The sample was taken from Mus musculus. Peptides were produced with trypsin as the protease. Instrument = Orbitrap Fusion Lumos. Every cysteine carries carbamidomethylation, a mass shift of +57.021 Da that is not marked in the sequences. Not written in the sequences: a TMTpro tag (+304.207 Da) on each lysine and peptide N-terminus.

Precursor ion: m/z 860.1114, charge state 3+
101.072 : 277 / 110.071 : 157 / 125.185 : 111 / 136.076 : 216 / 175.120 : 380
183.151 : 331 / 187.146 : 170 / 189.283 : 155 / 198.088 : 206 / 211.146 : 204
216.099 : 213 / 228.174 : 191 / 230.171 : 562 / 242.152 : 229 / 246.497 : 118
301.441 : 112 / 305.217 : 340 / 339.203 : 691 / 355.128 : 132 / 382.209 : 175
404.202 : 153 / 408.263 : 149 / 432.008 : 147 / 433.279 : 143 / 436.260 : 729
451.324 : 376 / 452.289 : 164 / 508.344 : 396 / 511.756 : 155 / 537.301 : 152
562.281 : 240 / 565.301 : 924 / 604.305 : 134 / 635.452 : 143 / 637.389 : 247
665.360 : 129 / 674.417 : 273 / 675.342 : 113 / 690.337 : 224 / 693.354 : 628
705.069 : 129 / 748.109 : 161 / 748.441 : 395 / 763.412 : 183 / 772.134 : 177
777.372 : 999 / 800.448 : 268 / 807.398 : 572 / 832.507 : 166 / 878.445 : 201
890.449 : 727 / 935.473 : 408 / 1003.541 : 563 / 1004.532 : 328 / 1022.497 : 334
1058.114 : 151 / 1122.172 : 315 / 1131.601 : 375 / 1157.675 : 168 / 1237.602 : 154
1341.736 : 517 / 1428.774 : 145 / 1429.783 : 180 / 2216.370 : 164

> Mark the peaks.
y1 +R (175.120); y4 +CNI (562.281); y5 +Q (690.337); y6 +S (777.372); y7 +L (890.449); y8 +L (1003.541); y9 +Q (1131.601); y11 +PL (1341.736); y12 +S (1428.774); b1 +M (436.260); b2 +E (565.301); b3 +Q (693.354); b4 +N (807.398); b5 +Q (935.473); b6 +S (1022.497); b8 +QS (1237.602); b3-H2O (675.342); a1 (408.263); a2 (537.301); a3 (665.360); internal PL-CO (183.151); internal QS-H2O (198.088); internal PL (211.146); internal QS (216.099); internal LQ (242.152); internal PLQ (339.203); internal PLQL (452.289); immonium Q (101.072); tag ion (305.217); y12 13C (1429.783)

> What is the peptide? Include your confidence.
MEQNQSQSPLQLLSQCNIR
Reliability: secure, 99%